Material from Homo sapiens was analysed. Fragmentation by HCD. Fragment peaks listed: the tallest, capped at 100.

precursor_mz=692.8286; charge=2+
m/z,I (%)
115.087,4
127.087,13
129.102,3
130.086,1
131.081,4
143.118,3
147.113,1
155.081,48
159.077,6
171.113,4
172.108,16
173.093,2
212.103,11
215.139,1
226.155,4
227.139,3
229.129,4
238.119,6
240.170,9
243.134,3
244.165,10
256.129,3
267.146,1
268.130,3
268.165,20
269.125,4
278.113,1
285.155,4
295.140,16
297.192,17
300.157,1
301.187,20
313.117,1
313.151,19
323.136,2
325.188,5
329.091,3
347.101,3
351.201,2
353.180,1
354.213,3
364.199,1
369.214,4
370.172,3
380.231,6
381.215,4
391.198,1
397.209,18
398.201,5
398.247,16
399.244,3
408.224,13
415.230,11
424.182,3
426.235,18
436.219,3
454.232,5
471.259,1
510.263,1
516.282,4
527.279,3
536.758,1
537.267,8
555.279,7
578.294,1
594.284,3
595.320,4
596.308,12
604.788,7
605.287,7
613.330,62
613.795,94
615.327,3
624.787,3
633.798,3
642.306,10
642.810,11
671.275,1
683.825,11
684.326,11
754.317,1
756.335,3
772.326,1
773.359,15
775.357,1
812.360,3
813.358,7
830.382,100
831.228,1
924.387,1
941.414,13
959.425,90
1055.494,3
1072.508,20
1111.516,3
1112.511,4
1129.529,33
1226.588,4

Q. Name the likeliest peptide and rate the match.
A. TGPGLEGC(cam)PTNGPK
Certainty: 99%

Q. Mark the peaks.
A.
| m/z | ion |
|---|---|
| 127.087 | int(GP-CO) |
| 129.102 | y1-H2O |
| 130.086 | y1-NH3 |
| 131.081 | a2 |
| 143.118 | int(GL-CO) |
| 147.113 | y1 |
| 155.081 | int(GP) |
| 159.077 | b2 |
| 171.113 | int(GL) |
| 212.103 | int(GPG) |
| 215.139 | int(LE-CO) |
| 226.155 | y2-H2O |
| 227.139 | y2-NH3 |
| 238.119 | b3-H2O |
| 243.134 | int(LE) |
| 244.165 | y2 |
| 256.129 | b3 |
| 268.165 | int(PGL) |
| 269.125 | int(NGP) |
| 285.155 | a4 |
| 295.140 | b4-H2O |
| 300.157 | int(GLE) |
| 301.187 | y3 |
| 313.151 | b4 |
| 325.188 | int(GPGL) |
| 329.091 | int(EGC(cam)-H2O) |
| 347.101 | int(EGC(cam)) |
| 370.172 | int(PTNG) |
| 397.209 | int(PGLE) |
| 398.201 | y4-NH3 |
| 408.224 | b5-H2O |
| 415.230 | y4 |
| 426.235 | b5 |
| 454.232 | int(PGLEG) |
| 516.282 | y5 |
| 527.279 | a6 |
| 536.758 | y10^2 |
| 537.267 | b6-H2O |
| 555.279 | b6 |
| 594.284 | b7-H2O |
| 595.320 | y6-H2O |
| 596.308 | y6-NH3 |
| 604.788 | y12-H2O^2 |
| 605.287 | y12-NH3^2 |
| 613.330 | y6 |
| 613.795 | y12^2 |
| 633.798 | y13-NH3^2 |
| 642.306 | y13^2 |
| 642.810 | y13^2 M+1 |
| 683.825 | precursor-H2O^2 |
| 684.326 | precursor-H2O^2 M+1 |
| 754.317 | b8-H2O |
| 756.335 | y7-NH3 |
| 772.326 | b8 |
| 773.359 | y7 |
| 813.358 | y8-NH3 |
| 830.382 | y8 |
| 941.414 | y9-H2O |
| 959.425 | y9 |
| 1072.508 | y10 |
| 1111.516 | y11-H2O |
| 1112.511 | y11-NH3 |
| 1129.529 | y11 |
| 1226.588 | y12 |